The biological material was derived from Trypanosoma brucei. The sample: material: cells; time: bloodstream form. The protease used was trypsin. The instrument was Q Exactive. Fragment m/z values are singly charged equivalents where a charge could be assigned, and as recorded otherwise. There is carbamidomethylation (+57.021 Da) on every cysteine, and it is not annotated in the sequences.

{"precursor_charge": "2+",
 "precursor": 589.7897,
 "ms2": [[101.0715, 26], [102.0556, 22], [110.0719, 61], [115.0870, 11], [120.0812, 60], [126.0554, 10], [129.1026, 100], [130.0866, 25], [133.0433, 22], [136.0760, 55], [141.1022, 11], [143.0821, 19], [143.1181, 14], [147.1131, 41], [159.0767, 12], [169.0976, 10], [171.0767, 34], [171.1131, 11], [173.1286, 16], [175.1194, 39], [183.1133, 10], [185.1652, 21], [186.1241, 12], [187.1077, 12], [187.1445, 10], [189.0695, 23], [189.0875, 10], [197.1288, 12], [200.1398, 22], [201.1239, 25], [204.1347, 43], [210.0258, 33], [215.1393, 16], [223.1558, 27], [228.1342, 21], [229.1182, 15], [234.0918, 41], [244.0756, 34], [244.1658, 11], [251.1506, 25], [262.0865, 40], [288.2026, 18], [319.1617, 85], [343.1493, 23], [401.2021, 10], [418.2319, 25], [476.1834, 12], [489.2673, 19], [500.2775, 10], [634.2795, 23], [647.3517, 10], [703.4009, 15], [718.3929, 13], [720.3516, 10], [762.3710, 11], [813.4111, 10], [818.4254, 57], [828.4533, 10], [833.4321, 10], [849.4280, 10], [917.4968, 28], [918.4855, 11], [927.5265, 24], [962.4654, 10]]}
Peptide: CTVDLTAVN[Deamidated]GK
Match probability: 0.99
Mods: deamidation on N9
Monoisotopic mass: 1177.5649 Da
Matched intensity: 41%
Cleavages seen: 8 of 10
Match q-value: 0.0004
Species: Trypanosoma brucei
Neutral mass: 1177.565 Da
Order not shown by the fragments: C1-T2, L5-T6
Explained peaks: 147.11 (y1), 204.13 (y2), 319.16 (y3), 418.23 (y4), 489.27 (y5), 703.40 (y7), 818.43 (y8), 917.50 (y9), 262.09 (b2), 476.18 (b4), 129.10 (y1-H2O), 130.09 (y1-NH3), 186.12 (y2-H2O), 187.11 (y2-NH3), 401.20 (y4-NH3), 244.08 (b2-H2O), 133.04 (a1), 234.09 (a2)